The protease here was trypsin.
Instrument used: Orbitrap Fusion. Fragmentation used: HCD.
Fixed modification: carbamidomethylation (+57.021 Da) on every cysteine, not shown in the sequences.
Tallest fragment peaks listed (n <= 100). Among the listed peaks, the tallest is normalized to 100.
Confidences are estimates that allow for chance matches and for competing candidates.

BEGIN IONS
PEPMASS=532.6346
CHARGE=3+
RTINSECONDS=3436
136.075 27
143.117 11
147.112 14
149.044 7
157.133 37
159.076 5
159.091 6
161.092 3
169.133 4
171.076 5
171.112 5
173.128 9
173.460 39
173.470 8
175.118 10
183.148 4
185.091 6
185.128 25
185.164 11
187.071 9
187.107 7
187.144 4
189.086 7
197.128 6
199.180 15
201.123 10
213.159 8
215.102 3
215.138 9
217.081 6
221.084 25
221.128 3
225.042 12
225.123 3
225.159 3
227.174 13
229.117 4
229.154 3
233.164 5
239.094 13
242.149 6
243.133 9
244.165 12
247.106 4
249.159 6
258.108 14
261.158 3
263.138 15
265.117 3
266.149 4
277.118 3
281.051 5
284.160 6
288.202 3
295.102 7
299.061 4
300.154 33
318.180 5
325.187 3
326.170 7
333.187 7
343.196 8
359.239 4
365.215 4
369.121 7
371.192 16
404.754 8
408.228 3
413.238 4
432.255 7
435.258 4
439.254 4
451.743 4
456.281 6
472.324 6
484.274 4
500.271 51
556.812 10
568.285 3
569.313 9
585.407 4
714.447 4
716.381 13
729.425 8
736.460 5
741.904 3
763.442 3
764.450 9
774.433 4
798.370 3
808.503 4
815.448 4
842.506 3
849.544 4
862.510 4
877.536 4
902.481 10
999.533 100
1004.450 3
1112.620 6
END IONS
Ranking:
1) IAGELLPSVFHVSAR | almost certain, 99%
Chemical formula: C73H118N20O20
Precursor mass error: -0.7 ppm
Share of listed intensity explained: 44%
Bonds covered: 13 of 14
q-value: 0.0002
Order not shown by the fragments: S13-A14
Peak annotations: y(1) = 175.118, y(3) = 333.187, y(4) = 432.255, y(5) = 569.313, y(6) = 716.381, y(7) = 815.448, y(7)++ = 408.228, y(8) = 902.481, y(8)++ = 451.743, y(9) = 999.533, y(9)++ = 500.271, y(10) = 1112.620, y(10)++ = 556.812, y(14)++ = 741.904, b(2) = 185.128, b(3) = 242.149, b(4) = 371.192, b(5) = 484.274, a(2) = 157.133, a(4) = 343.196, a(5) = 456.281, int. AGE = 258.108, int. PSV-H2O = 266.149, int. PSV = 284.160, int. GEL = 300.154, int. GELL = 413.238, int. PSVFH = 568.285